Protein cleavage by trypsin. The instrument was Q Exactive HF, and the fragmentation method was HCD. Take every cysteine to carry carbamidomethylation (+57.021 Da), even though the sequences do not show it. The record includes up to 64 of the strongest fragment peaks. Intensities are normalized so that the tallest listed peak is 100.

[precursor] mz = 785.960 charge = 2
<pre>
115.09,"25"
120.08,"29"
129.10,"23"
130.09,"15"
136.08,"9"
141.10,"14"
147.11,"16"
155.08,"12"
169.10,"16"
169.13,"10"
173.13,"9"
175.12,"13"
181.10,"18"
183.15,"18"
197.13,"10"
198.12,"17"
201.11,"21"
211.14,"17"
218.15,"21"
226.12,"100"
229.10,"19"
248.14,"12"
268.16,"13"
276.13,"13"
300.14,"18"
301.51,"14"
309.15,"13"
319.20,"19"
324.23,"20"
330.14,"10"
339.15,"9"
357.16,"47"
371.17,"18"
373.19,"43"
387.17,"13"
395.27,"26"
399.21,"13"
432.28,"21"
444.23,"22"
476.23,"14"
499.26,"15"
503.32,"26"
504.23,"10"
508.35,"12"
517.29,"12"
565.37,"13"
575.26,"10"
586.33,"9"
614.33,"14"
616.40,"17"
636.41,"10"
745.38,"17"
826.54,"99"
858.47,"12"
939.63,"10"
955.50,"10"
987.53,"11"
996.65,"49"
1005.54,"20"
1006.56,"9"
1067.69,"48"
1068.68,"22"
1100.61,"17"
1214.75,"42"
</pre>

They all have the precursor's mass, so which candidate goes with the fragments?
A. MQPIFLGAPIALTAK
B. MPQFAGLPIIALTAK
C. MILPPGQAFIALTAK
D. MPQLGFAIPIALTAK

Option: B; peptide: MPQFAGLPIIALTAK.

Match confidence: very strong
Peaks accounted for: {"120.08": "Imm-F", "129.10": "y1-H2O", "130.09": "y1-NH3", "147.11": "y1", "183.15": "int LP-CO", "198.12": "int PQ-CO", "201.11": "a2", "211.14": "int LP", "218.15": "y2", "226.12": "int PQ", "229.10": "b2", "248.14": "int QF-CO", "268.16": "int GLP", "276.13": "int QF", "319.20": "y3", "324.23": "int LPI", "339.15": "b3-H2O", "357.16": "b3", "373.19": "int PQF", "395.27": "int PIIA", "432.28": "y4", "444.23": "int PQFA", "476.23": "a4", "503.32": "y5", "504.23": "b4", "508.35": "int PIIAL", "575.26": "b5", "614.33": "int PQFAGL", "616.40": "y6", "745.38": "b7", "826.54": "y8", "939.63": "y9", "955.50": "b9", "996.65": "y10", "1067.69": "y11", "1214.75": "y12"}